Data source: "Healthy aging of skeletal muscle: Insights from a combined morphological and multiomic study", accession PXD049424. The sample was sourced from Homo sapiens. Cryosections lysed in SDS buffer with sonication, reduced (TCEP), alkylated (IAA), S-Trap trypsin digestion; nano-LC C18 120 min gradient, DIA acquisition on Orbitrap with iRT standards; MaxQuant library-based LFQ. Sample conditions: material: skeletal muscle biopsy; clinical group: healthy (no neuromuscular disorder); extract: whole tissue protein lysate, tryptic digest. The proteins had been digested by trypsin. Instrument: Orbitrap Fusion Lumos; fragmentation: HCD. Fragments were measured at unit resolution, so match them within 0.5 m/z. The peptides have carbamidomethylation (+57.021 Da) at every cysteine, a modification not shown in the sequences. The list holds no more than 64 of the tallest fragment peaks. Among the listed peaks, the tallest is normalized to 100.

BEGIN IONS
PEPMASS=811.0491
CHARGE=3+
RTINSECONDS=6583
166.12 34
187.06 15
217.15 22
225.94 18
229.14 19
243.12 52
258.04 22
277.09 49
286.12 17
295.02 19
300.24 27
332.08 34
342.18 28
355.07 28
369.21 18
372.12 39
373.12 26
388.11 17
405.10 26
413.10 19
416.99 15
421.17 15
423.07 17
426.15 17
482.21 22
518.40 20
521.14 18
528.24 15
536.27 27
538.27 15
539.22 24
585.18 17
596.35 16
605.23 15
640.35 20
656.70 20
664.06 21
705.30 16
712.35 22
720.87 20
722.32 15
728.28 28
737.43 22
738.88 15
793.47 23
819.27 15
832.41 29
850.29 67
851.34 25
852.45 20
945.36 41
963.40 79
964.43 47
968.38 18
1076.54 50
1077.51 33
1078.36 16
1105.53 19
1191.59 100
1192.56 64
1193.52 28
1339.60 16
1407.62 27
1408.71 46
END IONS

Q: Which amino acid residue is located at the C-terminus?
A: Phenylalanine (F)

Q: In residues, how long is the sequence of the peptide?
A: 23 residues.

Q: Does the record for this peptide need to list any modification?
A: No.

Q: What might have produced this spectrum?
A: TPSSYGAGELLDFSLADAVNQEF (0.99)

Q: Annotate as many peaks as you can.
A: 166.12 (y1), 277.09 (y2-H2O), 286.12 (b3), 295.02 (y2), 355.07 (b4-H2O), 423.07 (y3), 536.27 (b5), 596.35 (b12++), 832.41 (b9-H2O), 850.29 (b9), 851.34 (b9 isotope), 945.36 (b10-H2O), 963.40 (b10), 964.43 (b10 isotope), 1076.54 (b11), 1077.51 (b11 isotope), 1191.59 (b12), 1192.56 (b12 isotope), 1407.62 (b14-H2O)